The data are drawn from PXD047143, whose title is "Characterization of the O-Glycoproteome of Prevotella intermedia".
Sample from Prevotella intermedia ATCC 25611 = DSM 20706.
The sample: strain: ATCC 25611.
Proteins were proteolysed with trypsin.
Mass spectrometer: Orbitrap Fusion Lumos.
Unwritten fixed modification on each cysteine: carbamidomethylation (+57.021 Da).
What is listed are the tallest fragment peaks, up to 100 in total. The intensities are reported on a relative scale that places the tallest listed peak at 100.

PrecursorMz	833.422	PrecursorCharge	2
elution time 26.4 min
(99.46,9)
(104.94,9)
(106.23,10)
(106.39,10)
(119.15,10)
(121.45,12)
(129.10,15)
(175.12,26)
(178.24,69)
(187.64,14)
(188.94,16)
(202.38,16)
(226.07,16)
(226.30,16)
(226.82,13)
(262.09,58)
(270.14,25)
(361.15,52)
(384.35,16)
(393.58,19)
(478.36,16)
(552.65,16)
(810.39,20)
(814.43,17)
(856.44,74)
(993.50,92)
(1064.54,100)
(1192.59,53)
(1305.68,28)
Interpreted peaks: 175.12 [y1], 262.09 [b2], 361.15 [b3], 810.39 [b7], 856.44 [y8], 993.50 [y9], 1064.54 [y10], 1192.59 [y11], 1305.68 [y12]
Best match: TCVLQAHSVGMHVAR
Match probability: 99%
Molecular formula: C69H116N24O20S2
Calculated monoisotopic mass: 1664.8239 Da
Explained intensity: 59%
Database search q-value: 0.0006
Precursor neutral mass: 1664.829 Da